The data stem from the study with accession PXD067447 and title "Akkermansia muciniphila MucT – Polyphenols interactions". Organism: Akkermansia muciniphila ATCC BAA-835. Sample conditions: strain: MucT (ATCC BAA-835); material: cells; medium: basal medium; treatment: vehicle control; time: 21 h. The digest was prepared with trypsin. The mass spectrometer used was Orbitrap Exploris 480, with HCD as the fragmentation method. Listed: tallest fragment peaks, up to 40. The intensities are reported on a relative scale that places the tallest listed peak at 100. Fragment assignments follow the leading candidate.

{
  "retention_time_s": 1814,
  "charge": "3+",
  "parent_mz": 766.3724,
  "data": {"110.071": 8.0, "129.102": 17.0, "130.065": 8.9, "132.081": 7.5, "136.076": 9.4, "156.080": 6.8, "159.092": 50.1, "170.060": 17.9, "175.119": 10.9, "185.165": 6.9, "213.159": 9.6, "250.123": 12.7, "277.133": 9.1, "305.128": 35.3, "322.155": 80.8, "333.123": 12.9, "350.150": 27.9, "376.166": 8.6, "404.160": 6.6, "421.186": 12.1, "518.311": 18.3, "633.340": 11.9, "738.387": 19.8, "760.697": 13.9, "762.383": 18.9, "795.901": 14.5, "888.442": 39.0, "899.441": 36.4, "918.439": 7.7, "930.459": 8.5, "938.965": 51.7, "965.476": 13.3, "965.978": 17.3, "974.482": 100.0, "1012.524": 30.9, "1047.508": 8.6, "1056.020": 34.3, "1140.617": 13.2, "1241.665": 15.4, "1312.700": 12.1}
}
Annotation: {"H immonium": 110.071, "Y immonium": 136.076, "W immonium": 159.092, "y1": 175.119, "internal LV-CO": 185.165, "internal LV": 213.159, "a2": 322.155, "b2": 350.150, "b3": 421.186, "y4": 518.311, "y5": 633.340, "y12++": 738.387, "p-NH3+++": 760.697, "y6": 762.383, "y13++": 795.901, "y15++": 888.442, "y7": 899.441, "y16-NH3++": 930.459, "y16++": 938.965, "y17-H2O++": 965.476, "y17-NH3++": 965.978, "y17++": 974.482, "y8": 1012.524, "y18-NH3++": 1047.508, "y18++": 1056.020, "y9": 1140.617, "y10": 1241.665, "y11": 1312.700}
Proposed peptide: WYATGQDYATKLHEDLVMR
ID confidence: 99%
Chemical formula: C103H153N27O31S
Calculated monoisotopic mass: 2296.0947 Da
Precursor error: +0.3 ppm
Bonds covered: 15 of 18
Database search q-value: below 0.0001
Protein: Small ribosomal subunit protein uS3 (rpsC, B2UMT3)
Residues: 22-40
Species: Akkermansia muciniphila
Stretches of unproven order: G5-Q6, L16-M18